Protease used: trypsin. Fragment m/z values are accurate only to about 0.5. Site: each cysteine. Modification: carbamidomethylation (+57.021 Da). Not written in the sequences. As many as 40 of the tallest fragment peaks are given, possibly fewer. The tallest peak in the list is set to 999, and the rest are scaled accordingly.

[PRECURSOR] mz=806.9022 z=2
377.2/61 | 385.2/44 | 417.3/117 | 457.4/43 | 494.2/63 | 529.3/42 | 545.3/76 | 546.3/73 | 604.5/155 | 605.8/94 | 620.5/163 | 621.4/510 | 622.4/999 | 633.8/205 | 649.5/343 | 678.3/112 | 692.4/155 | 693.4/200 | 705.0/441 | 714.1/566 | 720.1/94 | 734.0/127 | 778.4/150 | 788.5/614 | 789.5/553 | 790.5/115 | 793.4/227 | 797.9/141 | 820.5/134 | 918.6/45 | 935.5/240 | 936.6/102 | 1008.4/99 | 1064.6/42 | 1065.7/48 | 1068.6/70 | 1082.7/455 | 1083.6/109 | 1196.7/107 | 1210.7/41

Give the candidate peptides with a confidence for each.
ADESKFDQFKGNVK (99%)

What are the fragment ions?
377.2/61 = none | 385.2/44 = b4-H2O | 417.3/117 = y4 | 457.4/43 = none | 494.2/63 = none | 529.3/42 = none | 545.3/76 = y5 | 546.3/73 = none | 604.5/155 = none | 605.8/94 = y10^2+ | 620.5/163 = none | 621.4/510 = none | 622.4/999 = none | 633.8/205 = none | 649.5/343 = y11^2+ | 678.3/112 = b6 | 692.4/155 = y6 | 693.4/200 = none | 705.0/441 = y12-H2O^2+ | 714.1/566 = y12^2+ | 720.1/94 = none | 734.0/127 = b13^2+ | 778.4/150 = none | 788.5/614 = none | 789.5/553 = none | 790.5/115 = none | 793.4/227 = b7 | 797.9/141 = precursor-H2O^2+ | 820.5/134 = y7 | 918.6/45 = y8-NH3 | 935.5/240 = y8 | 936.6/102 = y8 M+1 | 1008.4/99 = none | 1064.6/42 = y9-H2O | 1065.7/48 = none | 1068.6/70 = b9 | 1082.7/455 = y9 | 1083.6/109 = y9 M+1 | 1196.7/107 = b10 | 1210.7/41 = y10

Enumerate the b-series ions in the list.
b6, b7, b9, b10 and b13.

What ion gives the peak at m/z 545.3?
Ion y5 is the peak at m/z 545.3: the last 5 residues (KGNVK), charge 1+.